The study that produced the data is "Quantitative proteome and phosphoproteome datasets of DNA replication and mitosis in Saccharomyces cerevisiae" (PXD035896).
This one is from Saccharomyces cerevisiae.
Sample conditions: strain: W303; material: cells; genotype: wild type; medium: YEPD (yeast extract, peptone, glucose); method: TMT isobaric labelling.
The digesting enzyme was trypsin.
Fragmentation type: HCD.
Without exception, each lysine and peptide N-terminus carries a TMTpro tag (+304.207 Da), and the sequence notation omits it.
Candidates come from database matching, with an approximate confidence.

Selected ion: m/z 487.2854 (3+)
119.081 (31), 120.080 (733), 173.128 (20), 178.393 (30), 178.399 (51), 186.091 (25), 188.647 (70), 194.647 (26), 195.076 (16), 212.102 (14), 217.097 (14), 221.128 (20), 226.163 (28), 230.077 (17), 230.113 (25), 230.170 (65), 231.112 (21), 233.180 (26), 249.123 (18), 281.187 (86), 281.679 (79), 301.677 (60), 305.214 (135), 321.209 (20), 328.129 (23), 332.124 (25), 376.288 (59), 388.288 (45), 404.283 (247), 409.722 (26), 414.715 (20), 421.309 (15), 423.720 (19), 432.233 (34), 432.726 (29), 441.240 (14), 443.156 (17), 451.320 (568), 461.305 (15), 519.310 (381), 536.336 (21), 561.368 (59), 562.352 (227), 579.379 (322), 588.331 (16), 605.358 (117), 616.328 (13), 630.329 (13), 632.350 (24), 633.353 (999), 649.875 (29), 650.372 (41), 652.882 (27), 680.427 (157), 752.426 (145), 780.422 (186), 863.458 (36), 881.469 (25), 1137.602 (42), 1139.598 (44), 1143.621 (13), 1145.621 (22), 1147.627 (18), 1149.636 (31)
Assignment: VDNFTQK [98%]
Chemical formula: C53[13C]14H108N12[15N]4O19 | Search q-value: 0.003 | Source protein: Nascent polypeptide-associated complex subunit alpha (EGD2, P38879) | Location: 71-77
Fragment annotation: {"633.353": "b3", "120.080": "immonium F", "451.320": "y1", "519.310": "b2", "579.379": "y2", "404.283": "b1", "562.352": "y2-NH3", "780.422": "b4", "680.427": "y3", "752.426": "a4", "305.214": "tag ion", "605.358": "a3", "281.679": "y2-NH3 2+", "561.368": "y2-H2O", "376.288": "a1", "863.458": "b5-H2O", "226.163": "y1 2+", "881.469": "b5", "230.113": "int(TQ)", "231.112": "int(FT-H2O)", "221.128": "int(FT-CO)", "249.123": "int(FT)", "230.077": "int(DN)", "212.102": "int(TQ-H2O)", "616.328": "b3-NH3"}